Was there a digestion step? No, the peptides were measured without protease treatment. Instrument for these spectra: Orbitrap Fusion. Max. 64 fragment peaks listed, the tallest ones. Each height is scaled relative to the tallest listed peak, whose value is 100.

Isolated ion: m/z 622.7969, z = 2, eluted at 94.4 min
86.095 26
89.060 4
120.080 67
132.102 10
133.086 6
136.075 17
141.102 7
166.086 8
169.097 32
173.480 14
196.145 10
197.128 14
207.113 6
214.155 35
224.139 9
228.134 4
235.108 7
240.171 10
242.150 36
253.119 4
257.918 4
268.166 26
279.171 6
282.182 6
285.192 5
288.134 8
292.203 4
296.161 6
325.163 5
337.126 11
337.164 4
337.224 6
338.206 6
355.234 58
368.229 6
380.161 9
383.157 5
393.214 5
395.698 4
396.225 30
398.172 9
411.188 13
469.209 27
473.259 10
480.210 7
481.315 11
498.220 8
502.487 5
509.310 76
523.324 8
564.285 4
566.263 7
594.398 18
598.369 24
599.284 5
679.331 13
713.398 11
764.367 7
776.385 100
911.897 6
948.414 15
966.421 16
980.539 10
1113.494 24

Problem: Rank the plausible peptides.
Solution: FSYAPPTDSFL (near certain, 99%)

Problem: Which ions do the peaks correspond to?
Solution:
86.095	imm L/I
120.080	imm F
132.102	y1
136.075	imm Y
207.113	a2
235.108	b2
279.171	y2
296.161	int. PPT
380.161	b3-H2O
398.172	b3
411.188	int. PPTD
469.209	b4
498.220	int. PPTDS
566.263	b5
679.331	y6
764.367	b7
776.385	y7
948.414	b9-H2O
966.421	b9
1113.494	b10

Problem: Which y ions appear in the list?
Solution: y1, y2, y6 and y7.

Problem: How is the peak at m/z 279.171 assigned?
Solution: That's y2 at m/z 279.171, in other words the last 2 residues (FL), charge 1+.

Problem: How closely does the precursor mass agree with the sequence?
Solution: The error is +2.5 ppm, given a calculated m/z of 622.7953.

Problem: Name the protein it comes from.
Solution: Serine/threonine-protein kinase Sgk1 (SGK1, O00141), residues 421 to 431.